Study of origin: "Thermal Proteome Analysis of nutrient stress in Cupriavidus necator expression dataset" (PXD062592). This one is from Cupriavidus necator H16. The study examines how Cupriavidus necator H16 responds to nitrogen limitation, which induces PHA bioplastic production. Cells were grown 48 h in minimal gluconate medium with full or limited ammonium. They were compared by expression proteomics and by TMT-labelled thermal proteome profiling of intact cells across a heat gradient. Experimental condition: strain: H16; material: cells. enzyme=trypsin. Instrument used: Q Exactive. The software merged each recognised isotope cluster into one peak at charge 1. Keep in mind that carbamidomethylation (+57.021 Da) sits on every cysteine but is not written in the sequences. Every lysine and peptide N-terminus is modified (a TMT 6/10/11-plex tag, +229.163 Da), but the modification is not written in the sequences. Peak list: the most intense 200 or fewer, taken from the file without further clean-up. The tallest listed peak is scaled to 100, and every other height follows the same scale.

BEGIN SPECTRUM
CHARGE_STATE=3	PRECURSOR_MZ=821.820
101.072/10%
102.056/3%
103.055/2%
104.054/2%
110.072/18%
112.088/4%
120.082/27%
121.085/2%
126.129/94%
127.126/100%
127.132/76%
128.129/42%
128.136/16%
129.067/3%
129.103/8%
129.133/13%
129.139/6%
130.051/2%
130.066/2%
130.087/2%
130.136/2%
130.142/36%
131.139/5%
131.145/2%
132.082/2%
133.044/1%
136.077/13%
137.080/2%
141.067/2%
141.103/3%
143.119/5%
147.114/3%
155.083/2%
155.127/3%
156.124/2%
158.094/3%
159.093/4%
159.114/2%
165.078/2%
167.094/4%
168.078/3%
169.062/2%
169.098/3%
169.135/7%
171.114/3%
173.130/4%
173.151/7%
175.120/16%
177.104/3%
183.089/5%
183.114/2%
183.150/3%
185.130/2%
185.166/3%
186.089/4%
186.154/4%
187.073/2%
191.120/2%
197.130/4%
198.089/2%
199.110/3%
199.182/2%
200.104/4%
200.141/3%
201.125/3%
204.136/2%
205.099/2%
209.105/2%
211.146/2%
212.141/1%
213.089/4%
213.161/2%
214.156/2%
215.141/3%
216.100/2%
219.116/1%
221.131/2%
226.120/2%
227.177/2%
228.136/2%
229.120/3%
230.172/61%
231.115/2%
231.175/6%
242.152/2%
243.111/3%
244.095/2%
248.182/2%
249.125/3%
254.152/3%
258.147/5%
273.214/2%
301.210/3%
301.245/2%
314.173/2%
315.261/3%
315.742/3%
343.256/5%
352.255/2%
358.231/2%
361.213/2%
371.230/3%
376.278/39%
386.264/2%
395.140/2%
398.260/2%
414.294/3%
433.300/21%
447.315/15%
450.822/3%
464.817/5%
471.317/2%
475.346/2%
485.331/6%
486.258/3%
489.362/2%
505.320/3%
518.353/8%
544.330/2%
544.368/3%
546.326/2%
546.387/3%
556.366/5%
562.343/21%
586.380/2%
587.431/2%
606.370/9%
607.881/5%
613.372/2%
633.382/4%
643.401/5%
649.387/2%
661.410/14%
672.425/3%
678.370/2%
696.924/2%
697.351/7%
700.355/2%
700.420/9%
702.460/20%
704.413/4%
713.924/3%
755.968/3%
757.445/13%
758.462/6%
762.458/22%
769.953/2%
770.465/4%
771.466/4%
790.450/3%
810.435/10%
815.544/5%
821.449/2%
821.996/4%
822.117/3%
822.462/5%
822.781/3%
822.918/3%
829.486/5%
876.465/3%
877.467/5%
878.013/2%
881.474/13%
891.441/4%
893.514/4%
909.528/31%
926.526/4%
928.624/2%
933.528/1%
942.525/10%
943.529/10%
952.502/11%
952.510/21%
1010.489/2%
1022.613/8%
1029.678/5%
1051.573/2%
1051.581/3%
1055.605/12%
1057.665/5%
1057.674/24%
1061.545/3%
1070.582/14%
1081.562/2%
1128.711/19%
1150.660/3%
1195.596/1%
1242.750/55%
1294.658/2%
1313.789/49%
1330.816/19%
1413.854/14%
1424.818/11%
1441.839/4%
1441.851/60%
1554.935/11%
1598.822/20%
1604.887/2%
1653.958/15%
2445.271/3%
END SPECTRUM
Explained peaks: y1 +K 376.278, y2 +G 433.300, y3 +Q(+0.98) 562.343, y4 +V 661.410, y5 +T 762.458, y6 +F 909.528, y7 +I 1022.613, y8 +Q 1150.660, b1 +K 587.431, b2 +D 702.460, b3 +L 815.544, b4 +L 928.624, b4++ 464.817, b5 +E 1057.665, b6 +A 1128.711, b7 +N 1242.750, b8 +A 1313.789, b9 +Q 1441.839, b10 +I 1554.935, y3-H2O 544.330, y4-H2O 643.401, b7-NH3++ 613.372, b9-NH3 1424.818, b12-NH3++ 893.514, a5 1029.678, a9 1413.854, internal LEA 314.173, imm. Q 101.072, imm. E 102.056, imm. F 120.082, intact tag 230.172, tag reporter 126.129, tag reporter 127.126, tag reporter 127.132, tag reporter 128.129, tag reporter 128.136, tag reporter 129.133, tag reporter 129.139, tag reporter 130.136, tag reporter 130.142, tag reporter 131.139, tag reporter 131.145, imm. F 13C 121.085, intact tag 13C 231.175
Sequence: KDLLEANAQIFTVQ(+0.98)GK (high, 99%)
PTMs: deamidation on Q14
Share of listed intensity explained: 55%
Bond coverage: 15 of 15
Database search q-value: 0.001
Protein: Malate dehydrogenase (mdh, Q0K8F5)
Protein's organism: Cupriavidus necator
Measured neutral mass: 2462.438 Da